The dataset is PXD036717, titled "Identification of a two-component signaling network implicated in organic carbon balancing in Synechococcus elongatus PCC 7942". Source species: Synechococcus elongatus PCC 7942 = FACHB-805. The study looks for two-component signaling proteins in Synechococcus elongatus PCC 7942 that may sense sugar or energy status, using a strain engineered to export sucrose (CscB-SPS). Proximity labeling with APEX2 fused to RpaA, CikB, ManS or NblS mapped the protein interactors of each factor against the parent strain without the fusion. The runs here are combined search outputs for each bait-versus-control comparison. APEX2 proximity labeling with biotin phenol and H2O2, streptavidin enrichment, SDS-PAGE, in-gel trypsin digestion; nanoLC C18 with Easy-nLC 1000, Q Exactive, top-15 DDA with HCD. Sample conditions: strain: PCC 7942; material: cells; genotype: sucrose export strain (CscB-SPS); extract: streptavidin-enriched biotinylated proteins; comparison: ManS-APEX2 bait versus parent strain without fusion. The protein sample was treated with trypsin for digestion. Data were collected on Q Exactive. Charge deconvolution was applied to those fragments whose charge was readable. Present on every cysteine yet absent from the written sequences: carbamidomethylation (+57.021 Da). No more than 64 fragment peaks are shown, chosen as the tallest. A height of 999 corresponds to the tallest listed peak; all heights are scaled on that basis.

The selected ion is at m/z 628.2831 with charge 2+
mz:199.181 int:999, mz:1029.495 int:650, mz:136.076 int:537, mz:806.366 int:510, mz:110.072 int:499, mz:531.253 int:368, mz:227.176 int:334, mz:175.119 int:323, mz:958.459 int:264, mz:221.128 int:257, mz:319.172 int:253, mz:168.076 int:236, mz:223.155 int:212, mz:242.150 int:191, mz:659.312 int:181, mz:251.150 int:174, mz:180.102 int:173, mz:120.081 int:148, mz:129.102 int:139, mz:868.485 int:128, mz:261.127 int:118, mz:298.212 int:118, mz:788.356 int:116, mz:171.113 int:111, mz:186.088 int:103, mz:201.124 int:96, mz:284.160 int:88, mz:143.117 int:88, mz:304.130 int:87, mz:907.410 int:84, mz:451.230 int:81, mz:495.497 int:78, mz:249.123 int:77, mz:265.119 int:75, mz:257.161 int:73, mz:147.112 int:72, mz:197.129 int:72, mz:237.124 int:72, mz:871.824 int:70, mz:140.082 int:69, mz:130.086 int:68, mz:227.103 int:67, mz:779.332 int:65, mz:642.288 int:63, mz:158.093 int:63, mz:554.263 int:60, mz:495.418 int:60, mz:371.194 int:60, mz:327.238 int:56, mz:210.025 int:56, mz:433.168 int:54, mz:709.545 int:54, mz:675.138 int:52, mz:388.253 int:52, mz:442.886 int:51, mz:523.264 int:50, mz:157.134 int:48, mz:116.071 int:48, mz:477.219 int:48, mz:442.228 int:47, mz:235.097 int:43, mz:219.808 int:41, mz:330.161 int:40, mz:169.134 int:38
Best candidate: QGYTPEEFER
Match probability: 0.99
Close rivals: nothing close
PTMs: none
Molecular formula: C55H78N14O20
Calculated monoisotopic mass: 1254.5517 Da
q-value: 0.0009
Protein: 4-hydroxy-3-methylbut-2-en-1-yl diphosphate synthase (ferredoxin) (ispG, Q31QC4)
Organism: Synechococcus elongatus
Residues the ladder does not order: Q1-G2, P5-E7, F8-E9
Assigned peaks: imm F at 120.081, imm Y at 136.076, a(2) at 158.093, b(2)-H2O at 168.076, y(1) at 175.119, b(2) at 186.088, b(4)-NH3 at 433.168, y(3) at 451.230, y(6)-H2O at 788.356, y(6) at 806.366, y(7) at 907.410